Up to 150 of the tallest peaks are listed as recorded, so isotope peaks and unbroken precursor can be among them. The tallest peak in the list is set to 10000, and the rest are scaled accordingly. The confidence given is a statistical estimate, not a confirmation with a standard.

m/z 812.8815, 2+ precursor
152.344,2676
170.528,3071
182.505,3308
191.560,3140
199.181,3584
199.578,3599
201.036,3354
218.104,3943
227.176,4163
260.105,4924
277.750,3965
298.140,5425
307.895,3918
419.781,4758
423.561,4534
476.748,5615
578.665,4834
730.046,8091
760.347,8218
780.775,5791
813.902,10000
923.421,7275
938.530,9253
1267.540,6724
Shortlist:
  LLMENTYEGPDSQK 90%
Calculated mass: 1623.7450 Da | Precursor error: +2.1 ppm | Taxon: Mus musculus | Residues the ladder does not order: E4-T6, E8-K14
Fragment ions:
- 760.35: y7
- 923.42: y8
- 1267.54: y11
- 227.18: b2
- 199.18: a2

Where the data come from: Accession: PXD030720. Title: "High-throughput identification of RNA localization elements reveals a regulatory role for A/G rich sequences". Species sampled: Mus musculus. Conditions of this sample: material: RNA pull-down eluate from differentiated neuronal cell lysate; extract: desthiobiotinylated RNA affinity purification. Protein cleavage by trypsin. Tandem mass spectra were obtained on Q Exactive HF. The software merged each recognised isotope cluster into one peak at charge 1.